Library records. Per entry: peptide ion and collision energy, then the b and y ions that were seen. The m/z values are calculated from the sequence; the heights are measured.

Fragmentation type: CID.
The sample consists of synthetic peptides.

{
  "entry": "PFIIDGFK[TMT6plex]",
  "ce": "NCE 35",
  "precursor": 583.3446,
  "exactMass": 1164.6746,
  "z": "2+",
  "mz": [1068.629, 921.561, 808.477, 790.413, 695.393, 643.345, 586.324, 534.818, 523.344, 471.297, 461.284, 376.276, 358.213, 245.128],
  "rel": [2, 31, 74, 14, 100, 5, 1, 4, 23, 20, 5, 59, 62, 52],
  "ion": ["y7+", "y6+", "y5+", "b7+", "y4+", "b6+", "b5+", "y7++", "y2+", "b4+", "y6++", "y1+", "b3+", "b2+"]
}

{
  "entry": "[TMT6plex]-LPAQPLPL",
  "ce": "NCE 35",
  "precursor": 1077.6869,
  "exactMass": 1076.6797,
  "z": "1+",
  "mz": [946.592, 849.540, 736.456, 735.440, 639.403, 638.387, 567.350, 511.344, 440.307, 439.292, 343.254, 342.239],
  "rel": [5, 74, 100, 40, 94, 2, 3, 16, 14, 12, 24, 1],
  "ion": ["b7+", "b6+", "b5+", "y7+", "b4+", "y6+", "y5+", "b3+", "b2+", "y4+", "b1+", "y3+"]
}

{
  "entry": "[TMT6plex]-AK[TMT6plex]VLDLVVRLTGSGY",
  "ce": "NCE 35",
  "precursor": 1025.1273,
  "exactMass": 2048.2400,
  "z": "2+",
  "mz": [1749.047, 1391.789, 1296.865, 1292.721, 1197.797, 1179.637, 1098.729, 1064.610, 985.645, 951.526, 934.590, 906.080, 875.027, 870.618, 862.564, 852.457, 834.053, 783.529, 757.534, 753.389, 726.987, 696.398, 658.465, 648.936, 599.402, 590.322],
  "rel": [2, 9, 6, 9, 10, 10, 7, 95, 100, 6, 8, 8, 6, 9, 5, 6, 9, 5, 10, 7, 12, 2, 13, 7, 11, 2],
  "ion": ["y14+", "y13+", "b8+", "y12+", "b7+", "y11+", "b6+", "y10+", "b5+", "y9+", "b14++", "b13++", "y14++", "b4+", "b12++", "y8+", "b11++", "b10++", "b3+", "y7+", "b9++", "y13++", "b2+", "b8++", "b7++", "y11++"]
}

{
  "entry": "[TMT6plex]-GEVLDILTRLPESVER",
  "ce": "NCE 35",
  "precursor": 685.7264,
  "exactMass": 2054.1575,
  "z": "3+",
  "mz": [1070.630, 969.582, 941.030, 876.509, 856.498, 829.441, 826.975, 820.473, 783.459, 743.414, 716.357, 714.396, 670.411, 656.883, 628.387, 613.869, 600.341, 515.303, 490.262, 416.234],
  "rel": [1, 2, 22, 3, 5, 6, 6, 4, 15, 44, 10, 1, 3, 100, 2, 8, 2, 3, 8, 3],
  "ion": ["b8+", "b7+", "b15++", "b14++", "b6+", "y7+", "b13++", "y14++", "b12++", "b5+", "y6+", "y12++", "b10++", "y11++", "b4+", "b9++", "y10++", "b3+", "y4+", "b2+"]
}

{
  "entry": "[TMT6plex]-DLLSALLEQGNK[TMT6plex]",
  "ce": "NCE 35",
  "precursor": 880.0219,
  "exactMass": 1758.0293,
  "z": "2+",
  "mz": [1414.847, 1383.768, 1301.763, 1269.725, 1212.704, 1188.679, 1101.646, 1084.645, 1030.609, 955.603, 917.525, 842.518, 804.441, 729.434, 707.927, 675.399, 658.397, 651.385, 571.365, 547.340, 490.319, 459.266, 458.281, 376.276, 345.197],
  "rel": [24, 14, 33, 8, 27, 90, 56, 72, 64, 68, 80, 100, 75, 78, 1, 62, 89, 1, 70, 46, 13, 8, 53, 23, 68],
  "ion": ["y11+", "b11+", "y10+", "b10+", "b9+", "y9+", "y8+", "b8+", "y7+", "b7+", "y6+", "b6+", "y5+", "b5+", "y11++", "y4+", "b4+", "y10++", "b3+", "y3+", "y2+", "y6++", "b2+", "y1+", "b1+"]
}

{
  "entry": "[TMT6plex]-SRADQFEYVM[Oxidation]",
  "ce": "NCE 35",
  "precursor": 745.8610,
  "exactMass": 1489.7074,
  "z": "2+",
  "mz": [1325.669, 1226.600, 1063.537, 934.494, 832.355, 787.426, 704.296, 663.338, 659.367, 613.804, 532.272, 473.303, 467.751, 428.185, 394.217, 265.122],
  "rel": [9, 11, 11, 3, 5, 2, 16, 100, 28, 60, 25, 1, 3, 2, 1, 2],
  "ion": ["b9+", "b8+", "b7+", "b6+", "y6+", "b5+", "y5+", "b9++", "b4+", "b8++", "b7++", "b2+", "b6++", "y3+", "b5++", "y2+"]
}

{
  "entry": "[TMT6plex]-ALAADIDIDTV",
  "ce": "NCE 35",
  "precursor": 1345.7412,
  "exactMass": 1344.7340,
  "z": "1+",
  "mz": [1228.662, 1127.615, 1045.541, 1012.588, 899.504, 784.477, 671.393, 556.366, 485.328, 414.291],
  "rel": [28, 94, 1, 46, 100, 25, 64, 10, 10, 6],
  "ion": ["b10+", "b9+", "y10+", "b8+", "b7+", "b6+", "b5+", "b4+", "b3+", "b2+"]
}

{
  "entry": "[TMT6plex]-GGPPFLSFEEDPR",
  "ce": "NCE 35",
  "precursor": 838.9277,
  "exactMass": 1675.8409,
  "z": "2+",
  "mz": [1405.684, 1333.642, 1290.657, 1161.614, 1032.572, 885.503, 879.384, 798.471, 792.352, 685.387, 516.241, 344.213, 272.172],
  "rel": [100, 4, 3, 5, 2, 2, 1, 7, 3, 2, 1, 3, 39],
  "ion": ["b11+", "y11+", "b10+", "b9+", "b8+", "b7+", "y7+", "b6+", "y6+", "b5+", "y4+", "b2+", "y2+"]
}

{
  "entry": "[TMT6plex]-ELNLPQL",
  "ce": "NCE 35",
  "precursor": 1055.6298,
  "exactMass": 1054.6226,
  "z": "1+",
  "mz": [924.535, 796.477, 699.424, 586.340, 472.297, 359.213, 357.213],
  "rel": [16, 3, 100, 62, 9, 6, 2],
  "ion": ["b6+", "b5+", "b4+", "b3+", "b2+", "b1+", "y3+"]
}

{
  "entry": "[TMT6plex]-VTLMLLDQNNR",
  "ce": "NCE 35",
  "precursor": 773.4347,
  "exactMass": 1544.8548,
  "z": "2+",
  "mz": [1371.750, 1257.707, 1217.631, 1143.665, 1116.583, 1015.606, 1003.499, 900.579, 872.458, 787.495, 759.374, 674.411, 646.290, 543.370, 531.263, 430.286, 403.205, 329.239, 289.162],
  "rel": [5, 3, 36, 4, 12, 88, 21, 22, 20, 28, 15, 36, 16, 23, 100, 17, 3, 19, 1],
  "ion": ["b10+", "b9+", "y10+", "b8+", "y9+", "b7+", "y8+", "b6+", "y7+", "b5+", "y6+", "b4+", "y5+", "b3+", "y4+", "b2+", "y3+", "b1+", "y2+"]
}

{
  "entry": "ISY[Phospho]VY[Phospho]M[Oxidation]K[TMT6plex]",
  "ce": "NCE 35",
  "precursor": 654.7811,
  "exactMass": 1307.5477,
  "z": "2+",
  "mz": [1195.471, 1108.439, 933.286, 865.409, 786.251, 766.341, 598.239, 554.723, 543.221, 523.311, 444.153, 433.208, 376.276, 201.123],
  "rel": [2, 13, 11, 92, 16, 100, 93, 99, 42, 51, 44, 9, 51, 2],
  "ion": ["y6+", "y5+", "b6+", "y4+", "b5+", "y3+", "y6++", "y5++", "b4+", "y2+", "b3+", "y4++", "y1+", "b2+"]
}

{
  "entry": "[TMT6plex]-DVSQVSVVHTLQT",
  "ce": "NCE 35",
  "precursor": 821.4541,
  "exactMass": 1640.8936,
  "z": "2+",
  "mz": [1394.784, 1297.711, 1281.700, 1198.643, 1180.652, 1111.611, 1043.593, 983.552, 944.525, 884.484, 845.457, 797.452, 761.925, 758.425, 698.383, 659.356, 641.354, 599.315, 590.830, 531.298, 492.280, 462.256, 444.266, 345.197, 248.124],
  "rel": [1, 4, 2, 2, 10, 1, 62, 4, 26, 4, 8, 2, 100, 16, 40, 7, 70, 21, 35, 2, 1, 3, 3, 6, 1],
  "ion": ["b11+", "y12+", "b10+", "y11+", "b9+", "y10+", "b8+", "y9+", "b7+", "y8+", "b6+", "y7+", "b12++", "b5+", "y6+", "b4+", "b10++", "y5+", "b9++", "b3+", "y9++", "y4+", "b2+", "b1+", "y2+"]
}

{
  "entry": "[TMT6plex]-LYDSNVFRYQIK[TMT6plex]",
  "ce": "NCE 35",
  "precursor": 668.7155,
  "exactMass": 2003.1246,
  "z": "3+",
  "mz": [1068.556, 921.488, 831.446, 822.419, 814.935, 780.482, 758.393, 749.914, 708.377, 692.401, 648.885, 621.345, 617.418, 612.832, 591.863, 542.329, 506.318, 489.360, 376.276, 343.254],
  "rel": [3, 11, 25, 10, 7, 15, 8, 8, 1, 100, 2, 48, 7, 8, 2, 2, 4, 9, 14, 6],
  "ion": ["b7+", "b6+", "y11++", "b5+", "b11++", "y4+", "b10++", "y10++", "b4+", "y9++", "y8++", "b3+", "y3+", "b8++", "y7++", "y6++", "b2+", "y2+", "y1+", "b1+"]
}

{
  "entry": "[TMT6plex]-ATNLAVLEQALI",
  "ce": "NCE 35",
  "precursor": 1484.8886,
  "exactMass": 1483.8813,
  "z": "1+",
  "mz": [1353.794, 1240.710, 1169.673, 1041.614, 912.572, 799.488, 700.419, 629.382, 516.298],
  "rel": [81, 100, 58, 44, 41, 61, 41, 18, 10],
  "ion": ["b11+", "b10+", "b9+", "b8+", "b7+", "b6+", "b5+", "b4+", "b3+"]
}